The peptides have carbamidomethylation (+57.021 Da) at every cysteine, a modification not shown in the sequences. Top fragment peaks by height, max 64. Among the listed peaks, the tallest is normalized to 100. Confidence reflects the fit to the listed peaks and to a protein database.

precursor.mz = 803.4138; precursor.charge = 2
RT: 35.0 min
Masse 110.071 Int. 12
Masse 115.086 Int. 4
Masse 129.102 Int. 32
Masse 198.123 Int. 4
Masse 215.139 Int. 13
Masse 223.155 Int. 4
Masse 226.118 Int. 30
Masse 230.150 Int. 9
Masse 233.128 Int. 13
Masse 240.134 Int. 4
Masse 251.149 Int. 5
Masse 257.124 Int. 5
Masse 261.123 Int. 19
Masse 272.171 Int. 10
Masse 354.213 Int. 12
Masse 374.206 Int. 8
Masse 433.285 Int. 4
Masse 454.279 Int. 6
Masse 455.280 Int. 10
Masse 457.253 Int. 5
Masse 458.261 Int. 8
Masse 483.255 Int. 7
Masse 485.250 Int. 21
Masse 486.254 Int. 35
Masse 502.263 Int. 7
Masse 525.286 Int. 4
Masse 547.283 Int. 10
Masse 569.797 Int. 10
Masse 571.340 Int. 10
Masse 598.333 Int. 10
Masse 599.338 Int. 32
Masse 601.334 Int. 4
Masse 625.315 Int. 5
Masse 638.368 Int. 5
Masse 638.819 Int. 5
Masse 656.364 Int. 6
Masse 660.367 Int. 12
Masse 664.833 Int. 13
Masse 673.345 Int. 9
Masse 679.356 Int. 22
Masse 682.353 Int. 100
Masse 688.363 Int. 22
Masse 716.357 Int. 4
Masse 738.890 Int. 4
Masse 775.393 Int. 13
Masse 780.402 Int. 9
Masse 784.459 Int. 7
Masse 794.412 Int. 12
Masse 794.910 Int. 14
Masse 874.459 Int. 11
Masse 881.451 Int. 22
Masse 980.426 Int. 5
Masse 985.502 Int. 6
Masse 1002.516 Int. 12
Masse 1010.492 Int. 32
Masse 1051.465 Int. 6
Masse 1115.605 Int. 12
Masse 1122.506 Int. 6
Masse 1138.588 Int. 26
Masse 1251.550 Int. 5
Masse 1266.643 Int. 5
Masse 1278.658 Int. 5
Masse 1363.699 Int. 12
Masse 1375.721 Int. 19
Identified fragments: 272.171 (y2), 679.356 (y5), 780.402 (y6), 881.451 (y7), 1010.492 (y8), 1138.588 (y9), 569.797 (y9(2+)), 1266.643 (y10), 1363.699 (y11), 682.353 (y11(2+)), 738.890 (y12(2+)), 716.357 (b12(2+)), 625.315 (y10-NH3(2+)), 673.345 (y11-H2O(2+)), 215.139 (a2), 794.412 (prec-H2O(2+)), 794.910 (prec-NH3(2+)), 354.213 (int(PQK)), 483.255 (int(PQKE))
Peptide call: EIPQKETTPFYPR (0.99)
Modifications: none | Elemental formula: C74H112N18O22 | Error: -4.2 ppm | Explained intensity: 40% | Protein: GDP-mannose 4,6 dehydratase (GMDS, O60547) | Neutral mass: 1604.813 Da | Residues the ladder does not order: P9-Y11

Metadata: Sample origin: Homo sapiens. Method used for fragmentation: HCD.